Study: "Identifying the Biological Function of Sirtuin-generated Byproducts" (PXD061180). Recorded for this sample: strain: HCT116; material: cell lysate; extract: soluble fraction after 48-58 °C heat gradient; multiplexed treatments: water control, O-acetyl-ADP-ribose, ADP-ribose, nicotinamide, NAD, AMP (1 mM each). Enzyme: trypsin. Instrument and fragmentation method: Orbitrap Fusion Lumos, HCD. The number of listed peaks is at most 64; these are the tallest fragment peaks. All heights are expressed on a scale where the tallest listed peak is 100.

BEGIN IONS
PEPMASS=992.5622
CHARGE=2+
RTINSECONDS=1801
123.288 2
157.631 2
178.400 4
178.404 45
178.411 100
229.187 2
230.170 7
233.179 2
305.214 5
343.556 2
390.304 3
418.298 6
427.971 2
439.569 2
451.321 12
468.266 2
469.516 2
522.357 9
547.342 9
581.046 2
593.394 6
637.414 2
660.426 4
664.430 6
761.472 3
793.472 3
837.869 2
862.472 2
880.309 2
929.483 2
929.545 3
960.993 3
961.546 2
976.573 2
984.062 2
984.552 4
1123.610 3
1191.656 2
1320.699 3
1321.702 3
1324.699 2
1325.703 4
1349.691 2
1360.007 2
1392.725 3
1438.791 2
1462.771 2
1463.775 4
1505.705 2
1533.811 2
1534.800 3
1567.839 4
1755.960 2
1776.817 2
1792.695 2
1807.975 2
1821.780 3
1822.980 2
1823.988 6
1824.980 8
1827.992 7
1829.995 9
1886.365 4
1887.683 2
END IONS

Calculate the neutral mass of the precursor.
1983.110 Da, calculated as (m/z − 1.00728) × 2.

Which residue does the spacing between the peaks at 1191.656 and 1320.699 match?
It works out to 129.043, which fits glutamate (E) (residue mass 129.043).

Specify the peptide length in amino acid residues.
Residue count: 13.

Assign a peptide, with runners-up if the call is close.
[TMTpro]-IEITTNSQEAAAK[TMTpro]
Posterior probability: 0.99

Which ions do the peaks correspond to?
y(1) = 451.321, y(2) = 522.357, b(2) = 547.342, y(4) = 664.430, y(3) = 593.394, b(1) = 418.298, whole tag = 305.214, b(3) = 660.426, a(1) = 390.304, b(9) isotope = 1321.702, y(5) = 793.472, b(9) = 1320.699, b(4) = 761.472, y(10) = 1324.699, b(8) = 1191.656, b(12) = 1533.811, b(6) = 976.573, b(11) = 1462.771

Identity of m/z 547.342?
At m/z 547.342 the ion is b(2), which denotes the first 2 residues (IE), charge 1+.

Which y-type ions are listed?
y1, y2, y3, y4, y5 and y10.

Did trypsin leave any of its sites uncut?
No.

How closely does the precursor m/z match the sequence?
Theoretical m/z = 992.5640, thus error = -1.8 ppm.